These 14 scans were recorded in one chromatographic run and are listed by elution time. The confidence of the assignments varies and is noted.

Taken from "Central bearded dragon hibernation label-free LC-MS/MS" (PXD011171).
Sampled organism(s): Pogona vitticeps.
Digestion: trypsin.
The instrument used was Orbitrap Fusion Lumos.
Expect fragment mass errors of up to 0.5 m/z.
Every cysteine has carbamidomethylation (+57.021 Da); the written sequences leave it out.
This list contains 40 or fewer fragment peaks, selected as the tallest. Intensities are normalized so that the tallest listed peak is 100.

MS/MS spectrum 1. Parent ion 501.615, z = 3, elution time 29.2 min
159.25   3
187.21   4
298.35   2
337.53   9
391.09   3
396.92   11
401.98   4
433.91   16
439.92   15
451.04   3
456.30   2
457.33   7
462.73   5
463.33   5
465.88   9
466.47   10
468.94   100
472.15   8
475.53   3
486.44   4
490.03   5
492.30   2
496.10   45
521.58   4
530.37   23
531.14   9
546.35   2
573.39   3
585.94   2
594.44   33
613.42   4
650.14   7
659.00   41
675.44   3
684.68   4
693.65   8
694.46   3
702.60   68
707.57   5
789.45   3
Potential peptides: none found
Measured neutral mass: 1501.823 Da

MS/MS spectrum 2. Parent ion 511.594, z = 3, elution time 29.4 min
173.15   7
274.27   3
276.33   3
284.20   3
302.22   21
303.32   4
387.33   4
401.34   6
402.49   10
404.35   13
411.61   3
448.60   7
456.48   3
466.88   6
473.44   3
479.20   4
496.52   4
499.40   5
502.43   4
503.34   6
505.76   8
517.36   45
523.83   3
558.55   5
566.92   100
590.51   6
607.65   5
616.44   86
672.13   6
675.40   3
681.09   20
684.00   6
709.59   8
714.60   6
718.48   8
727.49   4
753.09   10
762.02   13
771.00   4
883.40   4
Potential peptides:
1. DGEVVTESRKEQR: very high, 98%
Modified residues: none
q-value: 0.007
Organism: Pogona vitticeps
Measured neutral mass: 1531.760 Da
Fragment ions:
y6(2+)	402.49
y7(2+)	466.88
y8(2+)	517.36
y9(2+)	566.92
y11(2+)	681.09
y12(2+)	709.59
b2	173.15
b3	302.22
b4	401.34
b3-H2O	284.20
a3	274.27

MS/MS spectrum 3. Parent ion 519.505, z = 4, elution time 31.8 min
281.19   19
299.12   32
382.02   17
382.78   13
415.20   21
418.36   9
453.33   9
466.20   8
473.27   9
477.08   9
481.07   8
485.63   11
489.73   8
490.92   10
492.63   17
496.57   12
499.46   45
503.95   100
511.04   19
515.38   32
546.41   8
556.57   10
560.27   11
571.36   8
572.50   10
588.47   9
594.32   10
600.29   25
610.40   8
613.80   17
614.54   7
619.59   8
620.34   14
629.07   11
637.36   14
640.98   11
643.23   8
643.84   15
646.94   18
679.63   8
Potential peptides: not identified
Measured neutral mass: 2073.991 Da

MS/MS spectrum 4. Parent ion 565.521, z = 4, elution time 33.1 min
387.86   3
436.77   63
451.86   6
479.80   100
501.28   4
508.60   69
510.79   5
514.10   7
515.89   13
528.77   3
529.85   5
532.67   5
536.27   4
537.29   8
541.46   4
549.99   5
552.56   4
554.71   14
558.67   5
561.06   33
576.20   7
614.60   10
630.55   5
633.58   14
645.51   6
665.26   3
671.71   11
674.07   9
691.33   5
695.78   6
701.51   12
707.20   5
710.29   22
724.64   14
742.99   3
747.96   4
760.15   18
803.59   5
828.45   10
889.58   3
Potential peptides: none found
Measured neutral mass: 2258.055 Da

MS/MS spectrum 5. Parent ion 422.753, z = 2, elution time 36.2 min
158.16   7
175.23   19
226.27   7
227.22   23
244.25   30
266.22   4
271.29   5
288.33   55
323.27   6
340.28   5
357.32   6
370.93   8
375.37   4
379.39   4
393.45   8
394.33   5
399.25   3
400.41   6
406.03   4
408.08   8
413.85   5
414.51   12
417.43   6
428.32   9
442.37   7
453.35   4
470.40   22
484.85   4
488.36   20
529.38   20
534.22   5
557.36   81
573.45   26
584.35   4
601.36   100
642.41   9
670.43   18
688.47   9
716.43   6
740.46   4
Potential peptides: no confident match
Measured neutral mass: 843.491 Da

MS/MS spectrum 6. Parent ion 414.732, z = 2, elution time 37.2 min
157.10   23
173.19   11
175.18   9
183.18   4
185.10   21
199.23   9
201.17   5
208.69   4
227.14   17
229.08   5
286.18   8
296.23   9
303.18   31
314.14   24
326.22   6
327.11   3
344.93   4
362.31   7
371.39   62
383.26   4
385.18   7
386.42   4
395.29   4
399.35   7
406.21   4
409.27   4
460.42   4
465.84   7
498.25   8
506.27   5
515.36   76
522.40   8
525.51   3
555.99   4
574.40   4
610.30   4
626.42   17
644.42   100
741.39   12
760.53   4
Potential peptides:
1. SPEVLGAR: high, 90%
Modified residues: none
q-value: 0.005
Organism: Pogona vitticeps
Measured neutral mass: 827.449 Da
Fragment ions:
y1	175.18
y3	303.18
y4(2+)	208.69
y5	515.36
y6	644.42
y7	741.39
y7(2+)	371.39
b2	185.10
b3	314.14
y2-NH3	229.08
y6-H2O	626.42
b3-H2O	296.23
b4-H2O	395.29
a4	385.18
a2 or y1-H2O	157.10

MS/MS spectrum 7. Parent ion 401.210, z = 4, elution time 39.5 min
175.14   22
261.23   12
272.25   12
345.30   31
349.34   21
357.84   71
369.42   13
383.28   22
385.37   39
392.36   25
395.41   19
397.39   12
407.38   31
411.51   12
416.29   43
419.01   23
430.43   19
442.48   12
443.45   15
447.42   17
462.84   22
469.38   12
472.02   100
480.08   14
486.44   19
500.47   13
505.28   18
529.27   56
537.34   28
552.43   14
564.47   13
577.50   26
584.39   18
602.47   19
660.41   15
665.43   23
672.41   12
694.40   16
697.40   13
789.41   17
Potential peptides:
1. SRGDLMEVPQRASR: high, 95%
Modified residues: none
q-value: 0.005
Organism: Pogona vitticeps
Measured neutral mass: 1600.811 Da
Fragment ions:
y1	175.14
y6(2+)	357.84
y7(2+)	407.38
y8(2+)	472.02
y9(2+)	537.34
b4	416.29
b5	529.27
b6	660.41
b7	789.41
b7(2+)	395.41
y6-NH3	697.40

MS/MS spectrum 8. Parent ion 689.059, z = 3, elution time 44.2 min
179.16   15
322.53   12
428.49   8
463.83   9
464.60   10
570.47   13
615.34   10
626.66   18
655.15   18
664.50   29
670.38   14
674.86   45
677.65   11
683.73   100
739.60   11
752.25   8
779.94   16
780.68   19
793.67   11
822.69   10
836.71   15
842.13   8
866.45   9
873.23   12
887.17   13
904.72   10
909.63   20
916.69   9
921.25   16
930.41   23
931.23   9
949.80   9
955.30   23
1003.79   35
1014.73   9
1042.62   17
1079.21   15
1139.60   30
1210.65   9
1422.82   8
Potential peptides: no confident match
Measured neutral mass: 2064.155 Da

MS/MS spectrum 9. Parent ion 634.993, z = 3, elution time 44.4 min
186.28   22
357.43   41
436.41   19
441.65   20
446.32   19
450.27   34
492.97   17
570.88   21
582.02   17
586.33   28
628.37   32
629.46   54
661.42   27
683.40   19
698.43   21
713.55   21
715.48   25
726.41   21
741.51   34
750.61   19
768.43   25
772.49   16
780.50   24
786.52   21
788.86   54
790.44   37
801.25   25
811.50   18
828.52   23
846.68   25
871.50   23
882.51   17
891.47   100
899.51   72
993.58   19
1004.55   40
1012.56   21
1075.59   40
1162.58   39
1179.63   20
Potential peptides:
1. MAVVKALDAISEEDFHK: high, 85%
Modified residues: none
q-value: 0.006
Organism: Pogona vitticeps
Measured neutral mass: 1901.957 Da
Fragment ions:
y7	891.47
y7(2+)	446.32
y8	1004.55
y9	1075.59
b7	713.55
b7(2+)	357.43
b8	828.52
b9	899.51
b9(2+)	450.27
b10	1012.56
b8-NH3	811.50
b9-NH3	882.51

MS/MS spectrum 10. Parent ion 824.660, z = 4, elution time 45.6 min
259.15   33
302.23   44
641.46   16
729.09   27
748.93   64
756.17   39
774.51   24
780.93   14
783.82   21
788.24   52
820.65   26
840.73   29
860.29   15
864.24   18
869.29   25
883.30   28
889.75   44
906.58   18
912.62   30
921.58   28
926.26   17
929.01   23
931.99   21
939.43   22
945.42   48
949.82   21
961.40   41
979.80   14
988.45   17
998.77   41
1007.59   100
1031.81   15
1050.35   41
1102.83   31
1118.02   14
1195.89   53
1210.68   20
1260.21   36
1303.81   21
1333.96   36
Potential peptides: no confident match
Measured neutral mass: 3294.611 Da

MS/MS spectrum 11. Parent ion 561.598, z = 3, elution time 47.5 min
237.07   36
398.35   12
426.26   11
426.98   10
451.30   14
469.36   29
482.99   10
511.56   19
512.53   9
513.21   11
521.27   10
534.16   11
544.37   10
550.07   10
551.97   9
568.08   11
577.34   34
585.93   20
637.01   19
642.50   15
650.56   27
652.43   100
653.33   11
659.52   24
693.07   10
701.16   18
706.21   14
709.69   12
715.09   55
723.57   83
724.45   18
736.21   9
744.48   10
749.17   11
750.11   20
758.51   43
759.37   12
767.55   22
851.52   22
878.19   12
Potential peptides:
1. QGNTKQRIDEFESM: high, 90%
Modified residues: none
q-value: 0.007
Organism: Pogona vitticeps
Measured neutral mass: 1681.772 Da
Fragment ions:
y2	237.07
y4	513.21
b9(2+)	521.27
b10(2+)	585.93
b11(2+)	659.52
b12(2+)	723.57
b13(2+)	767.55
b7-H2O(2+)	398.35
b11-H2O(2+)	650.56
b12-H2O(2+)	715.09
b13-H2O(2+)	758.51

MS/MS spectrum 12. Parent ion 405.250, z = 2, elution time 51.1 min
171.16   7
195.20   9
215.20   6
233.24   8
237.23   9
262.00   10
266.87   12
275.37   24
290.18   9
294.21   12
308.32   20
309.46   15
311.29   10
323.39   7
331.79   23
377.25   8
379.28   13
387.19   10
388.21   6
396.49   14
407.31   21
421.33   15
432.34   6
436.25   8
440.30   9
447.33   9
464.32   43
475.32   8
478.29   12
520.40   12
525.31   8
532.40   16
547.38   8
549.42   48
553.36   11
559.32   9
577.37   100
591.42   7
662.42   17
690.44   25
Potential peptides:
1. FALALFK: high, 85%
Modified residues: none
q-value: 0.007
Organism: Pogona vitticeps
Measured neutral mass: 808.485 Da
Fragment ions:
y2	294.21
y3	407.31
y4	478.29
y5	591.42
y6	662.42
y6(2+)	331.79
p-H2O(2+)	396.49

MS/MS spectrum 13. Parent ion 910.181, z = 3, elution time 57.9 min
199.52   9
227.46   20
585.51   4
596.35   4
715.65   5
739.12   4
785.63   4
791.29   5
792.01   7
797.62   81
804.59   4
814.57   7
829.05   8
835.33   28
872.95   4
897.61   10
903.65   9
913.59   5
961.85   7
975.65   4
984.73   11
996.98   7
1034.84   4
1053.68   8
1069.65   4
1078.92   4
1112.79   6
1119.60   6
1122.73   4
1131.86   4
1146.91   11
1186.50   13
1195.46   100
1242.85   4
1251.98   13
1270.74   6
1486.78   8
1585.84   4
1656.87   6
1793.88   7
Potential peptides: unassigned
Measured neutral mass: 2727.521 Da

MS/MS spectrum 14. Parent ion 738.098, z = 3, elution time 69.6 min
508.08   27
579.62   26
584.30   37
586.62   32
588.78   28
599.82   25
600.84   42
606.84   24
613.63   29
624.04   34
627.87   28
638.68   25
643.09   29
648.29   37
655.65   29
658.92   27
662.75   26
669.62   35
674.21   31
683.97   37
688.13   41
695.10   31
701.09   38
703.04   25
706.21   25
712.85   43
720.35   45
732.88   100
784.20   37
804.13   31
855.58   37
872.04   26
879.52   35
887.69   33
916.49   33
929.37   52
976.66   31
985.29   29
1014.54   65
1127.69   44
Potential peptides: unknown
Measured neutral mass: 2211.272 Da